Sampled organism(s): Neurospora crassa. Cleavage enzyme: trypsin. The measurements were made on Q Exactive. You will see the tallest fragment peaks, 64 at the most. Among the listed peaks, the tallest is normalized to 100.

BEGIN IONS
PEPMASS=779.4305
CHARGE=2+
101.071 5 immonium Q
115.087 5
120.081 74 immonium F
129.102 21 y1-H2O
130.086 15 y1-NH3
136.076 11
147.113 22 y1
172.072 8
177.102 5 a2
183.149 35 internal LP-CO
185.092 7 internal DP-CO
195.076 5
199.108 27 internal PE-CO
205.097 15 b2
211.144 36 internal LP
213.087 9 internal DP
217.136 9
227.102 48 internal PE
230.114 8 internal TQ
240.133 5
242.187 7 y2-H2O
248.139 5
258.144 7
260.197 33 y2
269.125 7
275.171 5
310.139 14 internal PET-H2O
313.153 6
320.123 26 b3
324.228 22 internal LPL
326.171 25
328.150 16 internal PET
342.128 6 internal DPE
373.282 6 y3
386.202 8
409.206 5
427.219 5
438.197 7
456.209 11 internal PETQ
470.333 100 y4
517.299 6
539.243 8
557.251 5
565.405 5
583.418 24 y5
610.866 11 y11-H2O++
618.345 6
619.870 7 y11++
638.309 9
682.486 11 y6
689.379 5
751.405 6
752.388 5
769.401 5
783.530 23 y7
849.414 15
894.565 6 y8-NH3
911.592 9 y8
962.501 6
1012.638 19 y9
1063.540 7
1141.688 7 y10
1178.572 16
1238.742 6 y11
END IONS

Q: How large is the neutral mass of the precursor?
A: 1556.846 Da, the result of (m/z minus 1.00728) times 2.

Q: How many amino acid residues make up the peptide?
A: Number of residues: 14.

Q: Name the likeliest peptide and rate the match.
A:
1. FGDPETQTVLPLLK (0.99)

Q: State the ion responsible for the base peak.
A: What appears at m/z 470.333 is y4, namely the last 4 residues (PLLK), charge 1+.

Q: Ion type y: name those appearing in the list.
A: y1, y2, y3, y4, y5, y6, y7, y8, y9, y10 and y11.

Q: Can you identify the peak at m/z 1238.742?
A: The annotation at m/z 1238.742 is y11, which stands for the last 11 residues (PETQTVLPLLK), charge 1+.